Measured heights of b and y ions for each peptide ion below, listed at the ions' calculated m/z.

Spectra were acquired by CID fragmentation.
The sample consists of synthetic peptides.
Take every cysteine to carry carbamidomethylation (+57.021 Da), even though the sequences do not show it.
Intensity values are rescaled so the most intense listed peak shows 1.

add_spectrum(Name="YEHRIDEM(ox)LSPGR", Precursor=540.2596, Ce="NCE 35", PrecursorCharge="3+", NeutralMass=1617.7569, peaks={165.100: (0.006, "y3^2"), 175.119: (0.021, "y1"), 208.616: (0.004, "y4^2"), 215.590: (0.002, "b3^2"), 232.140: (0.008, "y2"), 265.158: (0.136, "y5^2"), 293.113: (0.103, "b2"), 329.193: (0.197, "y3"), 338.676: (0.016, "y6^2"), 350.182: (0.014, "b5^2"), 403.197: (0.013, "y7^2"), 407.696: (0.194, "b6^2"), 416.225: (0.256, "y4"), 430.172: (0.041, "b3"), 460.711: (0.014, "y8^2"), 472.217: (0.114, "b7^2"), 517.253: (0.024, "y9^2"), 529.309: (0.234, "y5"), 545.735: (0.095, "b8^2"), 586.273: (0.045, "b4"), 595.303: (0.179, "y10^2"), 602.277: (0.134, "b9^2"), 645.793: (0.077, "b10^2"), 663.833: (1.000, "y11^2"), 676.345: (0.057, "y6"), 694.319: (0.010, "b11^2"), 699.357: (0.021, "b5"), 722.830: (0.006, "b12^2"), 728.354: (0.114, "y12^2"), 805.387: (0.080, "y7"), 814.384: (0.041, "b6"), 920.414: (0.015, "y8"), 943.427: (0.023, "b7"), 1033.498: (0.007, "y9"), 1090.462: (0.011, "b8"), 1189.599: (0.001, "y10"), 1203.546: (0.003, "b9"), 1290.578: (0.003, "b10")})

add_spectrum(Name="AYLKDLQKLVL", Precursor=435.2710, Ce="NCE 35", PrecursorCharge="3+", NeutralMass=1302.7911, peaks={132.102: (0.024, "y1"), 231.170: (0.019, "y2"), 235.108: (0.166, "b2"), 296.160: (0.001, "b5^2"), 300.708: (0.002, "y5^2"), 348.192: (0.018, "b3"), 352.703: (0.002, "b6^2"), 357.250: (0.022, "y6^2"), 414.763: (0.003, "y7^2"), 472.349: (0.026, "y4"), 476.287: (0.001, "b4"), 478.811: (0.098, "y8^2"), 480.779: (0.002, "b8^2"), 535.353: (1.000, "y9^2"), 537.321: (0.015, "b9^2"), 586.856: (0.209, "b10^2"), 591.314: (0.004, "b5"), 600.408: (0.010, "y5"), 616.884: (0.104, "y10^2"), 704.398: (0.005, "b6"), 713.492: (0.002, "y6"), 828.519: (0.002, "y7"), 832.456: (0.007, "b7"), 960.551: (0.001, "b8")})

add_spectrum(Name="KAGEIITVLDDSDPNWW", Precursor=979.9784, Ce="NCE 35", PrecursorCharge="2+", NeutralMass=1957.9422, peaks={386.203: (0.017, "b4"), 391.176: (0.111, "y2"), 499.287: (0.062, "b5"), 505.219: (0.005, "y3"), 578.316: (0.002, "b11^2"), 602.272: (0.359, "y4"), 612.372: (0.274, "b6"), 679.346: (0.007, "b13^2"), 713.419: (0.157, "b7"), 717.299: (0.052, "y5"), 727.872: (0.008, "b14^2"), 784.894: (0.068, "b15^2"), 804.331: (0.049, "y6"), 812.488: (1.000, "b8"), 877.933: (0.668, "b16^2"), 919.358: (0.054, "y7"), 925.572: (0.399, "b9"), 1034.385: (0.157, "y8"), 1040.599: (0.163, "b10"), 1147.469: (0.700, "y9"), 1155.626: (0.102, "b11"), 1242.658: (0.090, "b12"), 1246.537: (0.112, "y10"), 1347.585: (0.236, "y11"), 1357.685: (0.644, "b13"), 1454.737: (0.024, "b14"), 1460.669: (0.054, "y12"), 1568.780: (0.250, "b15"), 1573.753: (0.014, "y13"), 1702.796: (0.001, "y14"), 1754.859: (0.023, "b16"), 1759.817: (0.014, "y15")})